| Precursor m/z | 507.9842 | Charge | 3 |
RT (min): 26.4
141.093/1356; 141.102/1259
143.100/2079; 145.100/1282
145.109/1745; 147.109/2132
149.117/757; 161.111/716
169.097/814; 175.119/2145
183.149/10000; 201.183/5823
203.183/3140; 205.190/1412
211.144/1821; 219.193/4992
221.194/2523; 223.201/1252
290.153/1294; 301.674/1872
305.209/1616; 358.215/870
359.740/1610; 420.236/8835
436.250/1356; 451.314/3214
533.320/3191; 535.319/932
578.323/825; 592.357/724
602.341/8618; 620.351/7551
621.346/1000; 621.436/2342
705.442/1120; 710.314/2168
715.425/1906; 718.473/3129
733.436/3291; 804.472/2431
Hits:
1. [iTRAQ8plex]-DISLAPIGK[iTRAQ8plex] - 99%
PTMs: an iTRAQ 8-plex tag on the N-terminus and an iTRAQ 8-plex tag on K9 | Calculated monoisotopic mass: 1520.9388 Da | Matched intensity: 58% | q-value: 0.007 | Taxon: Microcystis aeruginosa | Stretches of unproven order: P6-G8
Annotated peaks:
| m/z | ion |
|---|---|
| 141.10 | int AP-CO |
| 169.10 | int AP |
| 183.15 | int PI-CO |
| 211.14 | int PI |
| 305.21 | whole tag |
| 359.74 | y4^2+ |
| 420.24 | b1 |
| 451.31 | y1 |
| 533.32 | b2 |
| 592.36 | a3 |
| 602.34 | b3-H2O |
| 620.35 | b3 |
| 705.44 | a4 |
| 715.43 | b4-H2O |
| 718.47 | y4 |
| 733.44 | b4 |
| 804.47 | b5 |

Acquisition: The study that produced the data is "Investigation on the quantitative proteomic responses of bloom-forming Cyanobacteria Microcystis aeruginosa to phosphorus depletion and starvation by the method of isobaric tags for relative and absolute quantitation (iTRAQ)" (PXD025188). Sample organism: Microcystis aeruginosa. Recorded for this sample: strain: FACHB-905; material: cells; medium: BG-11 with varied phosphorus; time: 7 days; mixed conditions: phosphorus 5.4 mg/L (2 replicates), 0.054 mg/L (3 replicates), 0 mg/L (3 replicates); fraction: SCX fraction 6. Proteins were digested with trypsin. Which instrument and fragmentation? Q Exactive HF and HCD.